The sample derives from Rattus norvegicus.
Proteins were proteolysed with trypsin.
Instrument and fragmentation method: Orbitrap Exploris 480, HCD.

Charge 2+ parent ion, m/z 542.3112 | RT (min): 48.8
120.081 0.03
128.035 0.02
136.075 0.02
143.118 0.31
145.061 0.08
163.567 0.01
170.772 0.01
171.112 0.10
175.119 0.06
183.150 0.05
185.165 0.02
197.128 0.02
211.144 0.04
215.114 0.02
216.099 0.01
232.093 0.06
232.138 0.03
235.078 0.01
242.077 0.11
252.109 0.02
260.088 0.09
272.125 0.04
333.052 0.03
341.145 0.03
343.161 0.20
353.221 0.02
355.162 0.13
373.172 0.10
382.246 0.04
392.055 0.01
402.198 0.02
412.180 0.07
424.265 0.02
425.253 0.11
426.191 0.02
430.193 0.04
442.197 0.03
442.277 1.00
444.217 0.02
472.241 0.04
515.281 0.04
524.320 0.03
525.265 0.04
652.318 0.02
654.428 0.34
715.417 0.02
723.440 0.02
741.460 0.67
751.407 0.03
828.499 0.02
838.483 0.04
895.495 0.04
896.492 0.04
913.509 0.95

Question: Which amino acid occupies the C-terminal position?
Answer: Arginine, i.e. R.

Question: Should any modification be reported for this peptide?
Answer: Modified: yes (carbamidomethylation on D3).

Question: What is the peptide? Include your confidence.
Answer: {"AVD(+57.02)SLVPIGR": "90%"}

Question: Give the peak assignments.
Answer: a2 = 143.118 | b2 = 171.112 | y1 = 175.119 | int PI-CO = 183.150 | int VP = 197.128 | int PI = 211.144 | y2-NH3 = 215.114 | int D(+57.02)S-CO = 232.093 | y2 = 232.138 | int D(+57.02)S-H2O = 242.077 | int D(+57.02)S = 260.088 | int VD(+57.02) = 272.125 | b3 = 343.161 | int D(+57.02)SL-H2O = 355.162 | int D(+57.02)SL = 373.172 | a4 = 402.198 | b4-H2O = 412.180 | y4-H2O = 424.265 | y4-NH3 = 425.253 | b4 = 430.193 | y4 = 442.277 | int VD(+57.02)SL = 472.241 | y5-NH3 = 524.320 | b5-H2O = 525.265 | y6 = 654.428 | y7 = 741.460 | y8-H2O = 895.495 | y8-H2O+i = 896.492 | y8 = 913.509

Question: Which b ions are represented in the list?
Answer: b2, b3 and b4.

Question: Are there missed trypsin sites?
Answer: It has none.